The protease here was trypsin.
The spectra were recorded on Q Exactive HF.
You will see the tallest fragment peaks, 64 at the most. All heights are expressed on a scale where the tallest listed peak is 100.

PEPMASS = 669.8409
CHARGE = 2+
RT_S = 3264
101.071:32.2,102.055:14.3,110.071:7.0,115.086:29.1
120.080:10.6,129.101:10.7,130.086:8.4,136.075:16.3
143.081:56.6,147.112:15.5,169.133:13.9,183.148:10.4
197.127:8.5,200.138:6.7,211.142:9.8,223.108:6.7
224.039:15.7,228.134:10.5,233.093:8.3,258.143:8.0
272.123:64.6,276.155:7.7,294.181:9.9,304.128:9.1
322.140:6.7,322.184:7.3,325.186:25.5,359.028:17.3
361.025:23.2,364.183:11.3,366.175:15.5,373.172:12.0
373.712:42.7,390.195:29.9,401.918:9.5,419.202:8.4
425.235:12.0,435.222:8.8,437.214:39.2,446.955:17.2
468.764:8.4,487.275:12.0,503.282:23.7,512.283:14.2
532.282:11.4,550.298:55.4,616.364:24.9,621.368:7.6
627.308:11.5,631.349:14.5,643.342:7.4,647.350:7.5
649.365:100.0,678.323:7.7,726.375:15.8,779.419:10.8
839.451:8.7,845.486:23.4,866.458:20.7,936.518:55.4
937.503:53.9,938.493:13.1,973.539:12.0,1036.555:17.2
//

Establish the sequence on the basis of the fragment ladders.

In neutral form, the 2+ precursor at m/z 669.8409 has a mass of 1337.667 Da.

y ions in order from the C-terminus, measured from water plus a proton (19.018):
y1 147.112: +128.094 = K
y2 294.181: +147.069 = F
y4 512.283: +218.102 = possibly A + F
y5 627.308: +115.025 = D
y6 726.375: +99.067 = V
y7 839.451: +113.076 = L/I
y8 936.518: +97.067 = P
Gap from the last y ion to MH+: 402.16 = an unassigned stretch

b-ion series, N-terminus onward, starting at 1.007 (a proton):
b2 143.081: +142.074 = maybe A + A
b3 272.123: +129.042 = E

b 272.123 plus y 936.518 differs from the neutral mass plus two protons by 131.04 = M

So far the sequence reads [142.074]EMPLVD[218.102]FK, with masses in place of the unread parts. Read L as L or I.

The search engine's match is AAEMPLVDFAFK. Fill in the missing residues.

AA weighs 142.074, for the gap of 142.074.
FA weighs 218.106, for the gap of 218.102.
Calculated mass 1337.669 Da; observed 1337.667 Da.

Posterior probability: 99%
Interpreted peaks:
102.055 imm. E
115.086 a2
120.080 imm. F
129.101 y1-H2O
130.086 y1-NH3
143.081 b2
147.112 y1
272.123 b3
294.181 y2
425.235 PLVD internal
468.764 y8++
512.283 y4
627.308 y5
643.342 PLVDFA internal
726.375 y6
839.451 y7
936.518 y8
Apparently also in the isolation window: EVHAIVPVQVASYLLNEK/3 at m/z 670.37, with y2 276.155, b3 366.175, y3 390.195, b4 437.214, y4 503.282, b5 550.298, y5 616.364, b6 649.365, b8 845.486, y7 866.458, b9 973.539